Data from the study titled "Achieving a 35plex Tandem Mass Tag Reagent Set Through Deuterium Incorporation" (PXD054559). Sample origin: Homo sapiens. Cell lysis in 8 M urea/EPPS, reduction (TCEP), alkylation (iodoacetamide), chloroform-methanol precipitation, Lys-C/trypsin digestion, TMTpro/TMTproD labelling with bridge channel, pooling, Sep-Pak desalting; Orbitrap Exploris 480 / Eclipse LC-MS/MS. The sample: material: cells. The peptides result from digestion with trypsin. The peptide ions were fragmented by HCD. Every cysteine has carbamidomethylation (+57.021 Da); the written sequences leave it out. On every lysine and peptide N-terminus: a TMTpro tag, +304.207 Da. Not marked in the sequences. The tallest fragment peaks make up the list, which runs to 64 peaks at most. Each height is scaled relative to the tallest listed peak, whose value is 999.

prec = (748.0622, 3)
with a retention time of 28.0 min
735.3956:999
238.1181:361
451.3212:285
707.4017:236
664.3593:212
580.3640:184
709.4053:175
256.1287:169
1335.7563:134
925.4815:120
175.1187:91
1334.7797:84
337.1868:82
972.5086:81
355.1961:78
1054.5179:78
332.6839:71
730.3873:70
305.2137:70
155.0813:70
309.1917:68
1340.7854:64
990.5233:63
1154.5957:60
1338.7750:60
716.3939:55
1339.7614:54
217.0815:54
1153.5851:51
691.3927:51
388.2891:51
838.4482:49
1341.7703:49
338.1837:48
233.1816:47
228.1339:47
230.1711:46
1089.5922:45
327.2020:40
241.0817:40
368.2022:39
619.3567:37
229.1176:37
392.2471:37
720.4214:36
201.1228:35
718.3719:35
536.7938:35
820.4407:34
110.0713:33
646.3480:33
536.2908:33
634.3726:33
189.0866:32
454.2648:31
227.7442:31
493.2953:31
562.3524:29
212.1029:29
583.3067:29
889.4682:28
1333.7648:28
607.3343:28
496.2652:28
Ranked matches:
1) STNGAPGTVVESEEEK (0.99)
Modified residues: only the fixed ones | Explained intensity: 71% | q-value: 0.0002 | Protein match: Zinc finger protein 385B (ZNF385B, Q569K4) | Protein positions: 265-280
Ion assignments: 735.40 = b5; 238.12 = int. PGT-H2O; 451.32 = y1; 707.40 = a5; 664.36 = b4; 580.36 = y2; 709.41 = y3; 256.13 = int. PGT; 925.48 = y5; 972.51 = b8-H2O; 355.20 = int. PGTV; 1054.52 = y6; 305.21 = tag ion; 155.08 = int. PG; 990.52 = b8; 1154.60 = y7 isotope; 217.08 = int. ES; 1153.59 = y7; 691.39 = y3-H2O; 838.45 = y4; 1089.59 = b9; 229.12 = int. VE; 392.25 = b1; 201.12 = int. TV; 718.37 = b5-NH3; 820.44 = y4-H2O; 646.35 = b4-H2O; 189.09 = int. ES-CO; 454.26 = int. PGTVV; 493.30 = b2; 562.35 = y2-H2O; 583.31 = int. PGTVVE; 889.47 = b7; 607.33 = b3